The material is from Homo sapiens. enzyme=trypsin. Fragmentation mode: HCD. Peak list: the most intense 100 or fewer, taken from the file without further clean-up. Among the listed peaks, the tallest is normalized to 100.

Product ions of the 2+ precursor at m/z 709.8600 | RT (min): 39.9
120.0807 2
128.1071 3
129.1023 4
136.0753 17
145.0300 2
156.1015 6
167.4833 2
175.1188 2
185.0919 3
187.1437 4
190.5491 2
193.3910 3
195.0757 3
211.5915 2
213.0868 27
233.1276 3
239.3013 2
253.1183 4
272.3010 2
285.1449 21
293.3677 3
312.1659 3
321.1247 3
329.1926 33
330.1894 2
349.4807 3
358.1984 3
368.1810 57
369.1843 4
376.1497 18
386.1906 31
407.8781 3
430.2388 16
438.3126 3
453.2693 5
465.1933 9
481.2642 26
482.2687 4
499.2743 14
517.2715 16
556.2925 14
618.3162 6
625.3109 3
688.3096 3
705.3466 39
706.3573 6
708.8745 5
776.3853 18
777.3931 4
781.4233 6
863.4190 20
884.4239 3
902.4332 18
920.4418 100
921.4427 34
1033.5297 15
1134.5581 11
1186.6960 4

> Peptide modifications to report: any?
Yes, specifically acetylation on the N-terminus.

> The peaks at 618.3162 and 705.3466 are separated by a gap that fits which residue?
Subtraction gives 87.0304, which matches the residue mass of serine (S) (87.0320).

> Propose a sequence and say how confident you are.
1. [+42.0106]-LETLGSASTSTPGR (99%)

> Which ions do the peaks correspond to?
ion	m/z
a1	128.11
b1	156.10
y1	175.12
b2	285.14
y3-NH3	312.17
y3	329.19
a3	358.20
b3-H2O	368.18
b3-H2O isotope	369.18
b3	386.19
y4	430.24
b4-H2O	481.26
b4-H2O isotope	482.27
b4	499.27
y5	517.27
b5	556.29
y6	618.32
b6-H2O	625.31
y7	705.35
y8	776.39
y8 isotope	777.39
y9	863.42
b9-H2O	884.42
b9	902.43
y10	920.44
y10 isotope	921.44
y11	1033.53
y12	1134.56

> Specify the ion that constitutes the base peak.
m/z 920.4418 is labelled y10, which refers to the last 10 residues (GSASTSTPGR), charge 1+.